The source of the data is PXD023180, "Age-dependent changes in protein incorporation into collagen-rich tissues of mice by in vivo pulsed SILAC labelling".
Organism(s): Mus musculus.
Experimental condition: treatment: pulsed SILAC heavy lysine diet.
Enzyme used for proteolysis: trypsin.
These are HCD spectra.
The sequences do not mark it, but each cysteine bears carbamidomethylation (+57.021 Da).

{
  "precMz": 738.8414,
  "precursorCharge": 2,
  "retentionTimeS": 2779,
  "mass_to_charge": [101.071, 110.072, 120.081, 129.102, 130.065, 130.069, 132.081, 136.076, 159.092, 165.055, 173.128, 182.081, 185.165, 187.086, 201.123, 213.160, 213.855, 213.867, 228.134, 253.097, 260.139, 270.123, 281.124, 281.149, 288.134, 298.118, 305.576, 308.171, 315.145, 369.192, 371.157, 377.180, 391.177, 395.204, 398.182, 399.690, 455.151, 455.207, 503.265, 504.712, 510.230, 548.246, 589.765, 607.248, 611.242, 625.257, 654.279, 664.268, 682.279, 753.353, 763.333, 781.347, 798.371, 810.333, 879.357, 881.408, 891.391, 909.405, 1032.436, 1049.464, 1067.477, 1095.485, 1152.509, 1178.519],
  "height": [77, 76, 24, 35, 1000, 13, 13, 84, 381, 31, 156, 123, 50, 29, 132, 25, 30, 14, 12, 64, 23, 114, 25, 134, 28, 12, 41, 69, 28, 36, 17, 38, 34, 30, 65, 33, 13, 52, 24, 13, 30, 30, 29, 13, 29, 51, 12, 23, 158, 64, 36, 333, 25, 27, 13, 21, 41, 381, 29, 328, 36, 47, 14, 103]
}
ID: VAHSDDGVQWTVY (confident, 99%)
Molecular formula: C66H93N17O22; Calculated monoisotopic mass: 1475.6681 Da; Explained intensity: 58%; From protein: Lactadherin (Mfge8, P21956); Residues: 399-411; Species: Mus musculus; Cleavage: one end was not made by the enzyme; Residues whose order the peaks leave open: V1-H3
Annotated peaks: 182.08 = y1 | 281.15 = y2 | 308.17 = b3 | 395.20 = b4 | 510.23 = b5 | 625.26 = b6 | 682.28 = b7 | 781.35 = b8 | 391.18 = b8^2+ | 909.41 = b9 | 455.21 = b9^2+ | 1095.49 = b10 | 548.25 = b10^2+ | 607.25 = b6-H2O | 664.27 = b7-H2O | 763.33 = b8-H2O | 891.39 = b9-H2O | 1178.52 = b11-H2O | 589.77 = b11-H2O^2+ | 654.28 = a7 | 753.35 = a8 | 881.41 = a9 | 173.13 = internal-TV-CO | 201.12 = internal-TV | 228.13 = internal-VQ | 260.14 = internal-WT-CO | 270.12 = internal-WT-H2O | 288.13 = internal-WT | 315.15 = internal-QW | 455.15 = internal-HSDD | 101.07 = immonium Q | 110.07 = immonium H | 136.08 = immonium Y | 159.09 = immonium W